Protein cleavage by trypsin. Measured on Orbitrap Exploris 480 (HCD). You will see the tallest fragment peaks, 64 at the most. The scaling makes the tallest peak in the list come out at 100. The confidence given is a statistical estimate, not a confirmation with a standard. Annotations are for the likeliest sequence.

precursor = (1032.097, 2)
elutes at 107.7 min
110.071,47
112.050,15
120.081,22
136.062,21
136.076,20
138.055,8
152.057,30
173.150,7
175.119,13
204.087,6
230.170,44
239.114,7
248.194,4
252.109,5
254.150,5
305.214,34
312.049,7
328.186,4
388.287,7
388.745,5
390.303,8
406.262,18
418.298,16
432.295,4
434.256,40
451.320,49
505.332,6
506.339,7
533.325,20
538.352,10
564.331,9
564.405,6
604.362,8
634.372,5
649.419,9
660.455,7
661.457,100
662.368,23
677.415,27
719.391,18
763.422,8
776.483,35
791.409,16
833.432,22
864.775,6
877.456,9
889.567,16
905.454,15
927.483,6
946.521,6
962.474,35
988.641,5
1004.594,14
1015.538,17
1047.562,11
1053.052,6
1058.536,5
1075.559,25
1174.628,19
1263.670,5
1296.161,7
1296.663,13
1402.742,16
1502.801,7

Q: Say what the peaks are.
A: y1 +K(+304.21) 451.320, y2 +L 564.405, y3 +P 661.457, y4 +D 776.483, y5 +L 889.567, y6 +V 988.641, b1 +(+304.21)-E 434.256, b2 +V 533.325, b3 +E 662.368, b4 +E 791.409, b5 +N 905.454, b6 +G 962.474, b7 +I 1075.559, b8 +V 1174.628, b10 +LD 1402.742, b7-NH3 1058.536, a1 406.262, a2 505.332, a3 634.372, a5 877.456, a7 1047.562, int VLD 328.186, cleaved tag 305.214

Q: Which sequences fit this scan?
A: (+304.21)-EVEENGIVLDPLK(+304.21)
Posterior probability: 99%